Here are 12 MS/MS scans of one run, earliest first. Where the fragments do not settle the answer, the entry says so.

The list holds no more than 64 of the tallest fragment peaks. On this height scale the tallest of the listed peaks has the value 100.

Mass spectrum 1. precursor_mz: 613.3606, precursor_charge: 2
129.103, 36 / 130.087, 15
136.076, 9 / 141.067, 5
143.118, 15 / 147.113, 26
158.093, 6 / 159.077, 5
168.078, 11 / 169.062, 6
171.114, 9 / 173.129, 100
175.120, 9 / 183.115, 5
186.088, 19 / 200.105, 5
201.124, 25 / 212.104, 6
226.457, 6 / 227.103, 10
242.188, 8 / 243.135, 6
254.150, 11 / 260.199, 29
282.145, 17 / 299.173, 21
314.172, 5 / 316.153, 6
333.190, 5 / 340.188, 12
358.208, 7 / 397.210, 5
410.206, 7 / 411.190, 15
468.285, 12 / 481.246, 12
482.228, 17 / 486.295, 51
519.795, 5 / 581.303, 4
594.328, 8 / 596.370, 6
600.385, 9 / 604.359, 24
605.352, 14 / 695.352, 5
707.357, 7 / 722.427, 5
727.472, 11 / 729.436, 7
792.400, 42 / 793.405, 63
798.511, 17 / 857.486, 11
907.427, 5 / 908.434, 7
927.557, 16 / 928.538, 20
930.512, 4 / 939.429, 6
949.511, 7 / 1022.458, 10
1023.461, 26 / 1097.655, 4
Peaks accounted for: 147.113: y1 +K, 260.199: y2 +L, 486.295: y4 +PE, 727.472: y6 +LK, 798.511: y7 +A, 927.557: y8 +E, 1097.655: y10 +GL, 186.088: b2 +QG, 299.173: b3 +L, 129.103: y1-H2O, 130.087: y1-NH3, 242.188: y2-H2O, 468.285: y4-H2O, 168.078: b2-H2O, 169.062: b2-NH3, 282.145: b3-NH3, 410.206: b4-H2O, 411.190: b4-NH3, 481.246: b5-H2O, 482.228: b5-NH3, 594.328: b6-H2O, 722.427: b7-H2O, 949.511: b9-NH3, 158.093: a2, 604.359: p-H2O²⁺, 314.172: int LEA, 340.188: int PEL
ID: QGLEALKPELK (secure)

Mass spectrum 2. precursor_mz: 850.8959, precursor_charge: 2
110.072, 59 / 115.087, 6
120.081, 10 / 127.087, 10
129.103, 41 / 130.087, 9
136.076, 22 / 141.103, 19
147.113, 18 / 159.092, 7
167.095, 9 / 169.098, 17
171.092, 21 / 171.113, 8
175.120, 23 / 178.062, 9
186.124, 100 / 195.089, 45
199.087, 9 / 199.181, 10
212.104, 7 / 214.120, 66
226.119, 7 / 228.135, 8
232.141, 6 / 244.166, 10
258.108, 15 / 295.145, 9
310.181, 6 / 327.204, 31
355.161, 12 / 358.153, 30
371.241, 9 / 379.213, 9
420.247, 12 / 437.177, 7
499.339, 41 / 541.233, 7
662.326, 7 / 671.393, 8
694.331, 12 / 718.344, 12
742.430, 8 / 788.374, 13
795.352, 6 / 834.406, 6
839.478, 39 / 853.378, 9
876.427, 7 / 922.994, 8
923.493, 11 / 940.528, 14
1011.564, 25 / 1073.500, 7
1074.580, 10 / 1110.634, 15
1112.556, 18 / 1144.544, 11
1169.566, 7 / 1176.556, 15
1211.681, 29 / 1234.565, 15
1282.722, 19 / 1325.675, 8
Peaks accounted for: 175.120: y1 +R, 232.141: y2 +G, 379.213: y3 +F, 795.352: y7, 1176.556: y12, 694.331: y15²⁺ +PGG, 788.374: y8-CH4SO, 1112.556: y12-CH4SO, 120.081: immonium F
ID: AQGGPGGPGGLGGPM[Oxidation]DFGR (probable)

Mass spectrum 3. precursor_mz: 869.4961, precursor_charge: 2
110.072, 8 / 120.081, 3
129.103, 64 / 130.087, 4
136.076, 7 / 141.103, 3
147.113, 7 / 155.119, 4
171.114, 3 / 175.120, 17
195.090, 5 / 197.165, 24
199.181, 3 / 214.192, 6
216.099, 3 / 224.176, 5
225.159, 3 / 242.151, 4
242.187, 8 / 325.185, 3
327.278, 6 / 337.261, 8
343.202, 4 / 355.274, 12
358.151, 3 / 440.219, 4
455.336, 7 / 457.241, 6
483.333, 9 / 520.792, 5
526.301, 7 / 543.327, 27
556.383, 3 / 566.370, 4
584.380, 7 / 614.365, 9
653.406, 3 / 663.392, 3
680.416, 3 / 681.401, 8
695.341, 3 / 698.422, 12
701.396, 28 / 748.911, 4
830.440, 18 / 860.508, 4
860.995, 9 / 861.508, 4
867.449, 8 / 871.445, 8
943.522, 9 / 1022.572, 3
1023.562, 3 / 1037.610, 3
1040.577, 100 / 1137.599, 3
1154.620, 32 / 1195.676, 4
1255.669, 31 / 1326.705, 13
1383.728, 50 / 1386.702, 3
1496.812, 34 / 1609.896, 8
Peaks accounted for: 175.120: y1 +R, 543.327: y5, 614.365: y6 +A, 701.396: y7 +S, 830.440: y8 +E, 943.522: y9 +L, 1040.577: y10 +P, 520.792: y10²⁺, 1154.620: y11 +N, 1255.669: y12 +T, 1326.705: y13 +A, 1383.728: y14 +G, 1496.812: y15 +I, 748.911: y15²⁺, 1609.896: y16 +I, 242.187: b2 +KI, 355.274: b3 +I, 483.333: b5 +GA, 584.380: b6 +T, 698.422: b7 +N, 1037.610: b10 +PLE, 1195.676: b12 +SA, 526.301: y5-NH3, 1022.572: y10-H2O, 1137.599: y11-NH3, 224.176: b2-H2O, 225.159: b2-NH3, 337.261: b3-H2O, 566.370: b6-H2O, 680.416: b7-H2O, 681.401: b7-NH3, 214.192: a2, 327.278: a3, 455.336: a5, 556.383: a6, 171.114: int IG, 216.099: int TN, 242.151: int IGA, 325.185: int NPL, 343.202: int IGAT
ID: KIIGATNPLESAPGTIR (favoured) or KLIGATNPLESAPGTIR (outside chance)
The sequence fits with Ile and with Leu.

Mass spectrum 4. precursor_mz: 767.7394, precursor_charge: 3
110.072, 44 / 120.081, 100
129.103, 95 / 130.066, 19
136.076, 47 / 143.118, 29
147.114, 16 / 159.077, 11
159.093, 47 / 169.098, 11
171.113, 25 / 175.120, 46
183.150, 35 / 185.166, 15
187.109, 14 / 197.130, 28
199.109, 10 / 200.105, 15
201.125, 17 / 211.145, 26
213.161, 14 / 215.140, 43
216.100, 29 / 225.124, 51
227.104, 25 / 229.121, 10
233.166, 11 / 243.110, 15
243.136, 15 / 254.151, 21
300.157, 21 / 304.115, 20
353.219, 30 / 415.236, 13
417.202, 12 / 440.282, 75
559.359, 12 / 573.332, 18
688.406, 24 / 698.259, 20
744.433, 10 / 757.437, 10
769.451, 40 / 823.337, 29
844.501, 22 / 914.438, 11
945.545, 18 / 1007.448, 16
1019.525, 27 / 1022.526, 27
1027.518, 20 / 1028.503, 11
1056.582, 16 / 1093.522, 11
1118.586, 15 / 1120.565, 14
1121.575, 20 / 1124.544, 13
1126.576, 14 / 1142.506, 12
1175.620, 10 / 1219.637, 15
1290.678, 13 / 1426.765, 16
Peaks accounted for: 175.120: y1 +R, 559.359: y5, 688.406: y6 +E, 844.501: y8 +GV, 945.545: y9 +T, 1175.620: y11 +TE, 159.077: b2 +SA, 914.438: b8, 1027.518: b9 +L, 1126.576: b10 +V, 769.451: y7-H2O, 1056.582: y10-H2O, 1019.525: b19-H2O²⁺, 110.072: immonium H, 120.081: immonium F
ID: SAQFEHTLLVTETGVEVLTAR (probable)

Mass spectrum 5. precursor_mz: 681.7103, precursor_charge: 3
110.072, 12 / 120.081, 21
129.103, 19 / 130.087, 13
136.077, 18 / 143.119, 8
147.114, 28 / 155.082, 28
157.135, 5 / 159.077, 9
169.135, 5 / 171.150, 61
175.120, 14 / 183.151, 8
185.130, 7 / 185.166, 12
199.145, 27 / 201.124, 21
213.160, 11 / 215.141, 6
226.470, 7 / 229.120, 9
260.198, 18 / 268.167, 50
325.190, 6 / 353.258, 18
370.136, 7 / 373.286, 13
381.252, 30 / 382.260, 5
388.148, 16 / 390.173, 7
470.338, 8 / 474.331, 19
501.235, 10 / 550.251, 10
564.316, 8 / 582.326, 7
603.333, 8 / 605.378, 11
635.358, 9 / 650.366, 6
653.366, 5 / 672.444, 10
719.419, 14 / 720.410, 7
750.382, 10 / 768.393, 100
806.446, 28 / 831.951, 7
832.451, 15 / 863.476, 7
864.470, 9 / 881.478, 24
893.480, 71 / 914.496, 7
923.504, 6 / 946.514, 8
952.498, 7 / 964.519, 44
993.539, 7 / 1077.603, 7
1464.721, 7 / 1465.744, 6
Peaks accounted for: 147.114: y1 +K, 260.198: y2 +L, 373.286: y3 +L, 474.331: y4 +T, 605.378: y5 +M, 719.419: y6 +N, 806.446: y7 +S, 893.480: y8 +S, 964.519: y9 +A, 1077.603: y10 +L, 199.145: b2 +VV, 129.103: y1-H2O, 130.087: y1-NH3, 946.514: y9-H2O, 171.150: a2, 268.167: int PGL, 381.252: int PGLI
ID: VVPGLIGGSADLASSNMTLLK (secure)

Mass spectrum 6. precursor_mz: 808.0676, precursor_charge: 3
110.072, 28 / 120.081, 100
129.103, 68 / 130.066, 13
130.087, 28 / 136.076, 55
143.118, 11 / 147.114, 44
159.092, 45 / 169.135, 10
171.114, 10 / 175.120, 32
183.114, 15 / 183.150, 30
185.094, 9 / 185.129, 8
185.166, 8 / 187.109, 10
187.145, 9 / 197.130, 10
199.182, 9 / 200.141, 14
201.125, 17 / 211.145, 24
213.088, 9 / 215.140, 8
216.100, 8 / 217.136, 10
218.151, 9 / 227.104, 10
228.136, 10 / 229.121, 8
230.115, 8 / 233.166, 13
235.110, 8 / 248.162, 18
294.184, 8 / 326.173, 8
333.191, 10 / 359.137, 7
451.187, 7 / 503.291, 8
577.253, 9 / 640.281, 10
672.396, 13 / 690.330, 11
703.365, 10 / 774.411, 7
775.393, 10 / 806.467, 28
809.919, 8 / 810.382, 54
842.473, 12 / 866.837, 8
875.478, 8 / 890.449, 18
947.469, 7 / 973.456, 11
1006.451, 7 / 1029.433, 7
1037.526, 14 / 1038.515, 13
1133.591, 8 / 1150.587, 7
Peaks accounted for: 147.114: y1 +K, 218.151: y2 +A, 577.253: y5 +DED, 690.330: y6 +I, 890.449: y8 +SL, 1037.526: y9 +F, 1150.587: y10 +L, 810.382: b8, 1038.515: b10 +ID, 129.103: y1-H2O, 130.087: y1-NH3, 200.141: y2-H2O, 201.125: y2-NH3, 1133.591: y10-NH3, 228.136: a3, 326.173: int PID, 120.081: immonium F, 136.076: immonium Y
ID: GTPM[Oxidation]RPGPIDAYLFSLIDEDAK (probable)

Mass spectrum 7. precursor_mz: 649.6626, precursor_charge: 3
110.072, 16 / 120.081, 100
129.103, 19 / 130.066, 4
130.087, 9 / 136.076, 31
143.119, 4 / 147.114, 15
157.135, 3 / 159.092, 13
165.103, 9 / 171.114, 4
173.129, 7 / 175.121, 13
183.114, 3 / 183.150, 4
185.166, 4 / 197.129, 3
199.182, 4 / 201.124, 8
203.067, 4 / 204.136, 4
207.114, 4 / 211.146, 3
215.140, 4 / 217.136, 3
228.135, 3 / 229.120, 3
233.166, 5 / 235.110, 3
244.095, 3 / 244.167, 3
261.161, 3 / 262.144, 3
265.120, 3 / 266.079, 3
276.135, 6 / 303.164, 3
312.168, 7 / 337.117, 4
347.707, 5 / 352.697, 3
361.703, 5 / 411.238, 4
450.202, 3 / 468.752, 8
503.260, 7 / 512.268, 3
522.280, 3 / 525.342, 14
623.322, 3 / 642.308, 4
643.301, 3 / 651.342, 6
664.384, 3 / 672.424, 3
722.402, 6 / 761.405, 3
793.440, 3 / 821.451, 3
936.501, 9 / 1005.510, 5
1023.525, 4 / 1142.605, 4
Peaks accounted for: 147.114: y1 +K, 525.342: y5, 936.501: y8 +TYF, 276.135: b2 +FQ, 129.103: y1-H2O, 130.087: y1-NH3, 201.124: y2-NH3, 183.150: int PL-CO, 197.129: int LT-H2O, 211.146: int PL, 215.140: int LT, 244.095: int QD, 265.120: int TY, 110.072: immonium H, 120.081: immonium F, 136.076: immonium Y, 159.092: immonium W
ID: FQDPSHWLTYFPPLAK (favoured)

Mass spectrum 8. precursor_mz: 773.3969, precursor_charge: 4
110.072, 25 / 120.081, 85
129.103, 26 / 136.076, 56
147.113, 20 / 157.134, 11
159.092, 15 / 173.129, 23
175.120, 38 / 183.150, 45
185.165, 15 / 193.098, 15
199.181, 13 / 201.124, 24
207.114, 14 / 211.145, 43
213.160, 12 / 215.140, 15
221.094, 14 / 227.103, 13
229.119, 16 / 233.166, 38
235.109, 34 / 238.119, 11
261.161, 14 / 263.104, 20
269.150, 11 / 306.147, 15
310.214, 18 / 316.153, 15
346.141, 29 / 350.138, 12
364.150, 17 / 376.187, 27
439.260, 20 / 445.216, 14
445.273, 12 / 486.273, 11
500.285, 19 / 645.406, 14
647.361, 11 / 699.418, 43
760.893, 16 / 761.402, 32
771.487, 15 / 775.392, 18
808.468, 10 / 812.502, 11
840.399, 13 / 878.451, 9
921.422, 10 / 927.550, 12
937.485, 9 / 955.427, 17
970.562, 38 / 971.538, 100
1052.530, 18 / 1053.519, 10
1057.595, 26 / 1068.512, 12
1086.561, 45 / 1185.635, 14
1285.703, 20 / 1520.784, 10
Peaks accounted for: 175.120: y1 +R, 840.399: y7, 955.427: y8 +D, 1068.512: y9 +L, 1520.784: y13, 760.893: y13²⁺, 235.109: b2 +YA, 306.147: b3 +A, 207.114: a2, 110.072: immonium H, 136.076: immonium Y
ID: YAAISQDNGLVPIVEPEILLDGEHNIDR (probable)

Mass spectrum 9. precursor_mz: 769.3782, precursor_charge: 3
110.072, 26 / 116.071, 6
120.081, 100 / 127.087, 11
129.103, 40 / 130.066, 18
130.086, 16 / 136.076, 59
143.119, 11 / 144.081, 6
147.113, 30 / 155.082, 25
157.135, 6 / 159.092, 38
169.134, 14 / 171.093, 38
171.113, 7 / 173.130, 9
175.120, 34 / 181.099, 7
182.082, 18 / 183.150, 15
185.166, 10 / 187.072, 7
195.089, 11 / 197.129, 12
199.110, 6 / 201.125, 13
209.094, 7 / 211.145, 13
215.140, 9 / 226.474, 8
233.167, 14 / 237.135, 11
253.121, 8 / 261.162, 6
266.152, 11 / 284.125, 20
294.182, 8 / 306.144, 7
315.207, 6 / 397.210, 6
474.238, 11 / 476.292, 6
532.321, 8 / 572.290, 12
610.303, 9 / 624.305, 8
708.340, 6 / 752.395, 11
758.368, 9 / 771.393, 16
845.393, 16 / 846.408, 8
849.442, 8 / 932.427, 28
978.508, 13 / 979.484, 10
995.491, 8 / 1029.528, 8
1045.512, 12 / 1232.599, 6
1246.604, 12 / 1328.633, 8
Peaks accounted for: 175.120: y1 +R, 572.290: y4 +SFY, 758.368: y5 +W, 845.393: y6 +S, 932.427: y7 +S, 1045.512: y8 +L, 1328.633: y11 +PGE, 849.442: b8, 978.508: b9 +E, 209.094: b2-H2O, 306.144: b3-H2O, 474.238: b5-H2O, 199.110: a2, 266.152: int PPA, 284.125: int EPG, 397.210: int PGEL, 476.292: int PPAPL, 120.081: immonium F, 136.076: immonium Y, 159.092: immonium W
ID: EPPPAPLFEPGELSSWSFYR (probable)

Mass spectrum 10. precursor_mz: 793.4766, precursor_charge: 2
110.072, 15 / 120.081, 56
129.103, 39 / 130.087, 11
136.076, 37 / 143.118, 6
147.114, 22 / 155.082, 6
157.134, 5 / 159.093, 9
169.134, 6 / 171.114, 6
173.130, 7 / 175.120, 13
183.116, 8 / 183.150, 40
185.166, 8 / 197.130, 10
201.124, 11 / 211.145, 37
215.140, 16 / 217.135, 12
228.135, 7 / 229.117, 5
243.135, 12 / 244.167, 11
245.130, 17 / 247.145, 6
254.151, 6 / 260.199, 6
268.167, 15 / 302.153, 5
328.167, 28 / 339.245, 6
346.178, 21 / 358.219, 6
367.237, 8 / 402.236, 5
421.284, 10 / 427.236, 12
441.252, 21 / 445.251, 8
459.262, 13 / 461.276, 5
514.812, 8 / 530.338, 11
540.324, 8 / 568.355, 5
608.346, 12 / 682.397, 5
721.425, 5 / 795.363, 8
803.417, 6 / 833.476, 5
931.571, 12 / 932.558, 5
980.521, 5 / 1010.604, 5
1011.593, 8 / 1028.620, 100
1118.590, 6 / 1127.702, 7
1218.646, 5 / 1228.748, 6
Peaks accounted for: 147.114: y1 +K, 260.199: y2 +L, 461.276: y4 +NS, 608.346: y5 +F, 721.425: y6 +I, 931.571: y8 +PL, 1028.620: y9 +P, 514.812: y9²⁺, 1127.702: y10 +V, 1228.748: y11 +T, 211.145: b2 +LP, 358.219: b3 +F, 459.262: b4 +T, 129.103: y1-H2O, 130.087: y1-NH3, 1010.604: y9-H2O, 1011.593: y9-NH3, 441.252: b4-H2O, 540.324: b5-H2O, 183.150: a2, 169.134: int VP-CO, 173.130: int TV-CO, 183.116: int TV-H2O, 197.130: int VP, 201.124: int TV, 217.135: int PF-CO, 245.130: int PF, 328.167: int PFT-H2O, 346.178: int PFT, 421.284: int PPLI, 568.355: int PPLIF, 682.397: int PPLIFN, 120.081: immonium F
ID: LPFTVPPLIFNSLK (probable)

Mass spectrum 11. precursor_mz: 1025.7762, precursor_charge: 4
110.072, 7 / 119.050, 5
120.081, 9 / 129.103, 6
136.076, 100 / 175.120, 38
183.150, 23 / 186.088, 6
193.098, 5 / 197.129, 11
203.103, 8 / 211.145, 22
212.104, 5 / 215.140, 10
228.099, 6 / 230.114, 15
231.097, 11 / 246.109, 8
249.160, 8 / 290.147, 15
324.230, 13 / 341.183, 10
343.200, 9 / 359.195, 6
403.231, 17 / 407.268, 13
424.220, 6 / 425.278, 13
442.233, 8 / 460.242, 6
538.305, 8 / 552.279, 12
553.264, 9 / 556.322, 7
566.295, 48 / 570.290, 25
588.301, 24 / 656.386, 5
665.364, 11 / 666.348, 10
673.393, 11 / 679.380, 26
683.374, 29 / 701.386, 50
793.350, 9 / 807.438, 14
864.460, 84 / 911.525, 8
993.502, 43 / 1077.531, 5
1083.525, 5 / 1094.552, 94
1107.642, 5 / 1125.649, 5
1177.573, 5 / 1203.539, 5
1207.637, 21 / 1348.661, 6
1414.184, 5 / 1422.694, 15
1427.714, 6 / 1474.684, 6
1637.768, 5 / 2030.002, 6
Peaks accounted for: 175.120: y1 +R, 290.147: y2 +D, 403.231: y3 +I, 566.295: y4 +Y, 679.380: y5 +I, 807.438: y6 +Q, 864.460: y7 +G, 993.502: y8 +E, 1094.552: y9 +T, 1207.637: y10 +I, 1427.714: y12 +GY, 1422.694: y25²⁺, 246.109: b3 +TGS, 359.195: b4 +I, 460.242: b5 +T, 588.301: b6 +Q, 701.386: b7 +I, 911.525: b9 +PI, 1125.649: b11 +LT, 424.220: y7-NH3²⁺, 1077.531: y9-NH3, 1414.184: y25-NH3²⁺, 228.099: b3-H2O, 341.183: b4-H2O, 442.233: b5-H2O, 570.290: b6-H2O, 683.374: b7-H2O, 1107.642: b11-H2O, 673.393: a7, 183.150: int IP-CO, 186.088: int GQ, 197.129: int IT-H2O, 203.103: int TE-CO, 211.145: int IP, 212.104: int PN, 215.140: int IT, 230.114: int TQ, 231.097: int TE, 324.230: int IPI, 343.200: int ITQ, 425.278: int PILT, 556.322: int PILTM, 110.072: immonium H, 136.076: immonium Y
ID: TGSITQIPILTMPNDDITHPTPDLTGYITEGQIYIDR (probable)

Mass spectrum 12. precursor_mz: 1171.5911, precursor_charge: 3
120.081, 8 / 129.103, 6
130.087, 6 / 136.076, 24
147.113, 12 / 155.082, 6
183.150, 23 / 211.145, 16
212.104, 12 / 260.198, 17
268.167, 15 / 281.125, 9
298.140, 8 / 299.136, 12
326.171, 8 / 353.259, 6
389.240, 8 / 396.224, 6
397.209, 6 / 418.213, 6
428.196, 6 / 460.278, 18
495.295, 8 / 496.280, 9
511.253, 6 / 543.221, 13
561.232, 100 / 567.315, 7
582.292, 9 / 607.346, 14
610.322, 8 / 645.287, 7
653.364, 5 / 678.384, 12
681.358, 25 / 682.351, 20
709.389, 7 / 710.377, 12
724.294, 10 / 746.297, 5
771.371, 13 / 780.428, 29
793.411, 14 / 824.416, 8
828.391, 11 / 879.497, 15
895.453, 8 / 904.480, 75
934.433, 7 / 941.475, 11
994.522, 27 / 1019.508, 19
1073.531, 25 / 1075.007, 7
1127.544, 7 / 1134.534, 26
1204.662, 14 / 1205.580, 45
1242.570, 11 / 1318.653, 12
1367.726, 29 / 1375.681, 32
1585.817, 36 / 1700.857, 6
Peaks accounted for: 147.113: y1 +K, 260.198: y2 +L, 389.240: y3 +E, 460.278: y4 +A, 607.346: y5 +F, 678.384: y6 +A, 904.480: y8 +PE, 1019.508: y9 +D, 1134.534: y10 +D, 1205.580: y11 +A, 1318.653: y12 +L, 1375.681: y13 +G, 1585.817: y15 +PL, 793.411: y15²⁺, 1700.857: y16 +D, 1073.531: y21²⁺, 495.295: b6, 681.358: b8 +GE, 780.428: b9 +V, 879.497: b10 +V, 994.522: b11 +D, 1204.662: b13 +PL, 1367.726: b14 +Y, 129.103: y1-H2O, 130.087: y1-NH3, 653.364: a8, 155.082: int GP, 183.150: int PL-CO, 211.145: int PL, 212.104: int GGP, 268.167: int GPL, 298.140: int PEA, 299.136: int PGGS, 326.171: int DPL, 397.209: int PLGE, 496.280: int PLGEV, 561.232: int PGGSFD, 567.315: int PLGLAD, 645.287: int PEAFAE, 120.081: immonium F, 136.076: immonium Y
ID: VAGGPLGEVVDPLYPGGSFDPLGLADDPEAFAELK (secure)

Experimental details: Protein cleavage by trypsin. Fragmentation was done with HCD.